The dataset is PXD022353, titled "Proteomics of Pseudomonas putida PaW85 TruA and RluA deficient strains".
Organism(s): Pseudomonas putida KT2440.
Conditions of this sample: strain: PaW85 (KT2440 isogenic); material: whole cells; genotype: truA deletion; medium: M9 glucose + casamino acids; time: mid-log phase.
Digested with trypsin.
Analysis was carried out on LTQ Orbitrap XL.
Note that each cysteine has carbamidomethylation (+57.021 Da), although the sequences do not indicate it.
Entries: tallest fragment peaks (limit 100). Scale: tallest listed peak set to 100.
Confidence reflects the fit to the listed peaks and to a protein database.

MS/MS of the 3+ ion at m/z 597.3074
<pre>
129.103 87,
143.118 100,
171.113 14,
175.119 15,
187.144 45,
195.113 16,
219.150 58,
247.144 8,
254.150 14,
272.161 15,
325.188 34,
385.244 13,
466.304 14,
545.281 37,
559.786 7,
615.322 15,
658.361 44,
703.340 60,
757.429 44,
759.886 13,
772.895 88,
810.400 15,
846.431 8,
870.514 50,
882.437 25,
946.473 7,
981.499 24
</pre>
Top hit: GITIN(deam)TAHVEYNSTIR
Certainty: very likely
Competing matches: none
Monoisotopic mass: 1788.9006 Da | Precursor mass error: -0.1 ppm | Explained intensity: 36% | Bonds covered: 7 of 15 | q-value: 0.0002 | Protein: Elongation factor Tu-A (tufA, Q88QP8) | Protein's organism: Pseudomonas putida | Order not shown by the fragments: G1-I2, N5-A7, E10-I15
Annotation:
175.119 y1
882.437 y7
981.499 y8
559.786 y9++
703.340 y12++
759.886 y13++
810.400 y14++
171.113 b2
272.161 b3
385.244 b4
254.150 b3-H2O
143.118 a2